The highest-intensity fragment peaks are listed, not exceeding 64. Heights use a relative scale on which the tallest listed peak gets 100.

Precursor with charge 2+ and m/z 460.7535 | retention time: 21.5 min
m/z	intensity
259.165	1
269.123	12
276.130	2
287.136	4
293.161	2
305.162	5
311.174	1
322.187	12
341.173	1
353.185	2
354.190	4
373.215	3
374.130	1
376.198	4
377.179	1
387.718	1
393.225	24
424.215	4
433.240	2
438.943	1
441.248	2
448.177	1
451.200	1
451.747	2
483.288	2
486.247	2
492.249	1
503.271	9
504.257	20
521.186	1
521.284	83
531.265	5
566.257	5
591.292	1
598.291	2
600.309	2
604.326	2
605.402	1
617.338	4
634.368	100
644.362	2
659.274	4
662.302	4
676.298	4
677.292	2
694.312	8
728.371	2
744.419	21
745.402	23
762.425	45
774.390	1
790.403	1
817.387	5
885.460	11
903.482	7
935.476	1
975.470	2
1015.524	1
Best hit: GTQIQAFR 99%
Modified residues: none
Molecular formula: C40H65N13O12
Observed mass: 919.492 Da
Explained peaks: 322.187 [y2]; 393.225 [y3]; 521.284 [y4]; 634.368 [y5]; 762.425 [y6]; 287.136 [b3]; 305.162 [y2-NH3]; 376.198 [y3-NH3]; 503.271 [y4-H2O]; 504.257 [y4-NH3]; 617.338 [y5-NH3]; 745.402 [y6-NH3]; 269.123 [b3-H2O]; 728.371 [b7-H2O]; 451.747 [p-H2O++]; 441.248 [internal-QIQA]

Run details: Taxon: Flavobacterium johnsoniae. Peptides were generated by digestion with trypsin. Analysis was carried out on timsTOF Pro.